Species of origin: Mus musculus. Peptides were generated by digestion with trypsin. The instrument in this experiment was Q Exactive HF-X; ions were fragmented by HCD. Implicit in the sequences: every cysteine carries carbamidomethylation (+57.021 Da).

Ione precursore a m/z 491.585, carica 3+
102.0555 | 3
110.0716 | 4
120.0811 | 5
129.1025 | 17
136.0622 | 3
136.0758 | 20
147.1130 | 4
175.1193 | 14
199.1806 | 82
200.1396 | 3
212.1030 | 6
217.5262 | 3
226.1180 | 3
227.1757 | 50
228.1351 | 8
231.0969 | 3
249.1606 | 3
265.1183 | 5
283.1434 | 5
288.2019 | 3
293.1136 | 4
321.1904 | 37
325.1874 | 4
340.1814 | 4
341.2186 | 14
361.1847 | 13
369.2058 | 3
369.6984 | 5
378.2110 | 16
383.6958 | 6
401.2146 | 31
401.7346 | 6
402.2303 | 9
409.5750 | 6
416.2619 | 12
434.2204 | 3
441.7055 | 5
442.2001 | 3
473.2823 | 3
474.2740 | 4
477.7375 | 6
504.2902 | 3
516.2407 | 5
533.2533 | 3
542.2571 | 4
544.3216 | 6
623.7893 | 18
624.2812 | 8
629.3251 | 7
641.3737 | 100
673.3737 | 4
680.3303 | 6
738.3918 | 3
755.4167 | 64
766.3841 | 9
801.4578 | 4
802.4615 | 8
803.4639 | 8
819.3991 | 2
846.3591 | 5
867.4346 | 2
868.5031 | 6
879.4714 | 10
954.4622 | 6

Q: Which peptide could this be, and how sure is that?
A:
1) ILYESTHLDPER (confidence 0.99)

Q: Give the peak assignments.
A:
102.0555  imm E
110.0716  imm H
136.0758  imm Y
175.1193  y1
199.1806  a2
227.1757  b2
383.6958  y6²⁺
401.2146  y3
434.2204  y7²⁺
477.7375  y8²⁺
516.2407  y4
533.2533  y9-H2O²⁺
542.2571  y9²⁺
623.7893  y10²⁺
629.3251  y5
680.3303  y11²⁺
766.3841  y6
867.4346  y7
954.4622  y8
Further peaks fit a co-eluting peptide: LLNPQGAIR, charge 2, m/z 491.30; its peaks: y2 288.2019, b3 341.2186, y4 416.2619, y5 544.3216, y6 641.3737, y7 755.4167, y8 868.5031